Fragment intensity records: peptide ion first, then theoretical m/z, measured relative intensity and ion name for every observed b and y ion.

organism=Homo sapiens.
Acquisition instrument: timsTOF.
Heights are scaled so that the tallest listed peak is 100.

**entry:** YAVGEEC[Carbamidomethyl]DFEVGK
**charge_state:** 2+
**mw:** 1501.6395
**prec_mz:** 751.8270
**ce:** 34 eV
mass: 334.18; y: 100; assignment: b3
mass: 520.24; y: 69; assignment: b5
mass: 579.31; y: 53; assignment: y5
mass: 694.34; y: 64; assignment: y6
mass: 854.37; y: 69; assignment: y7
mass: 1112.46; y: 54; assignment: y9
mass: 1169.48; y: 38; assignment: y10
mass: 1268.55; y: 81; assignment: y11
$$$$

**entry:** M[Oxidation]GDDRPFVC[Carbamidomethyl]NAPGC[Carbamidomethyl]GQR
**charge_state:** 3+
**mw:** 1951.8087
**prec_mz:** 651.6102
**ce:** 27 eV
mass: 337.66; y: 46; assignment: y6²⁺
mass: 435.12; y: 19; assignment: b4
mass: 467.71; y: 50; assignment: b8²⁺
mass: 559.75; y: 44; assignment: y10²⁺
mass: 577.25; y: 30; assignment: y5
mass: 604.74; y: 68; assignment: b10²⁺
mass: 640.26; y: 65; assignment: b11²⁺
mass: 674.30; y: 100; assignment: y6
mass: 745.34; y: 11; assignment: y7
mass: 835.34; y: 37; assignment: b7
mass: 859.38; y: 33; assignment: y8
mass: 874.88; y: 39; assignment: y15²⁺
mass: 903.39; y: 37; assignment: y16²⁺
mass: 934.41; y: 5; assignment: b8
mass: 1019.41; y: 37; assignment: y9
mass: 1094.44; y: 26; assignment: b9
mass: 1279.52; y: 9; assignment: b11
$$$$

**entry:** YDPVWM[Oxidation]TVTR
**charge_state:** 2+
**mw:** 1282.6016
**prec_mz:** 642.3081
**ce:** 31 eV
mass: 279.10; y: 41; assignment: b2
mass: 376.15; y: 49; assignment: b3
mass: 476.28; y: 57; assignment: y4
mass: 623.32; y: 56; assignment: y5
mass: 809.40; y: 100; assignment: y6
mass: 908.47; y: 39; assignment: y7
mass: 1005.52; y: 63; assignment: y8
mass: 1120.55; y: 17; assignment: y9
$$$$

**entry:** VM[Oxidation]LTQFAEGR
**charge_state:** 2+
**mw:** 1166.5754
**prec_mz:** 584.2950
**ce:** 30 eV
mass: 432.22; y: 40; assignment: y4
mass: 579.29; y: 79; assignment: y5
mass: 707.35; y: 69; assignment: y6
mass: 808.39; y: 100; assignment: y7
mass: 921.48; y: 76; assignment: y8
$$$$

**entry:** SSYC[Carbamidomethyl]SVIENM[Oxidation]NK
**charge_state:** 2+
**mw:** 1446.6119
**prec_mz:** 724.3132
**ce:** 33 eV
mass: 522.23; y: 48; assignment: y4
mass: 651.28; y: 100; assignment: y5
mass: 684.27; y: 39; assignment: b6
mass: 764.36; y: 40; assignment: y6
mass: 797.35; y: 27; assignment: b7
mass: 863.43; y: 31; assignment: y7
mass: 950.46; y: 49; assignment: y8
mass: 1110.49; y: 24; assignment: y9
$$$$

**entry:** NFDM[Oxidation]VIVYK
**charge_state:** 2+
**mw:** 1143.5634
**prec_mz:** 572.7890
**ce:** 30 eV
mass: 310.18; y: 58; assignment: y2
mass: 377.15; y: 95; assignment: b3
mass: 409.24; y: 63; assignment: y3
mass: 522.33; y: 100; assignment: y4
mass: 524.18; y: 51; assignment: b4
mass: 621.40; y: 70; assignment: y5
mass: 768.43; y: 89; assignment: y6
mass: 883.46; y: 73; assignment: y7
mass: 1030.53; y: 57; assignment: y8
$$$$

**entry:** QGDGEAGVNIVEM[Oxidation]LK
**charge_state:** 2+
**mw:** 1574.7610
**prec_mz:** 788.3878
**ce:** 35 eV
mass: 301.11; y: 44; assignment: b3
mass: 407.23; y: 24; assignment: y3
mass: 487.18; y: 53; assignment: b5
mass: 536.27; y: 100; assignment: y4
mass: 558.22; y: 38; assignment: b6
mass: 615.24; y: 41; assignment: b7
mass: 635.34; y: 93; assignment: y5
mass: 714.31; y: 31; assignment: b8
mass: 748.43; y: 6; assignment: y6
mass: 828.35; y: 14; assignment: b9
mass: 862.47; y: 45; assignment: y7
mass: 941.43; y: 45; assignment: b10
mass: 961.54; y: 53; assignment: y8
mass: 1018.56; y: 75; assignment: y9
mass: 1040.50; y: 6; assignment: b11
mass: 1089.60; y: 55; assignment: y10
mass: 1218.64; y: 47; assignment: y11
mass: 1275.66; y: 38; assignment: y12
mass: 1316.58; y: 25; assignment: b13
mass: 1390.69; y: 39; assignment: y13
mass: 1429.66; y: 23; assignment: b14
$$$$

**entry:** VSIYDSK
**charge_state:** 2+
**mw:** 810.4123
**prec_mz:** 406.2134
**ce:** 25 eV
mass: 234.14; y: 47; assignment: y2
mass: 349.17; y: 42; assignment: y3
mass: 512.24; y: 100; assignment: y4
mass: 578.28; y: 33; assignment: b5
mass: 625.32; y: 46; assignment: y5
mass: 712.35; y: 71; assignment: y6
$$$$

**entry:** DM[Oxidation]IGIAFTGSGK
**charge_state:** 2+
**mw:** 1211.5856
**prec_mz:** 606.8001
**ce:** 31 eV
mass: 433.18; y: 84; assignment: b4
mass: 449.24; y: 78; assignment: y5
mass: 617.30; y: 98; assignment: b6
mass: 667.34; y: 52; assignment: y7
mass: 837.45; y: 100; assignment: y9
mass: 950.53; y: 60; assignment: y10
mass: 1009.47; y: 54; assignment: b10
$$$$

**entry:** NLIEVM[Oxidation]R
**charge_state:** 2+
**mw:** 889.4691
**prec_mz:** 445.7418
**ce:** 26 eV
mass: 228.13; y: 26; assignment: b2
mass: 322.15; y: 28; assignment: y2
mass: 341.22; y: 26; assignment: b3
mass: 421.22; y: 32; assignment: y3
mass: 550.27; y: 82; assignment: y4
mass: 663.35; y: 100; assignment: y5
mass: 776.43; y: 11; assignment: y6
$$$$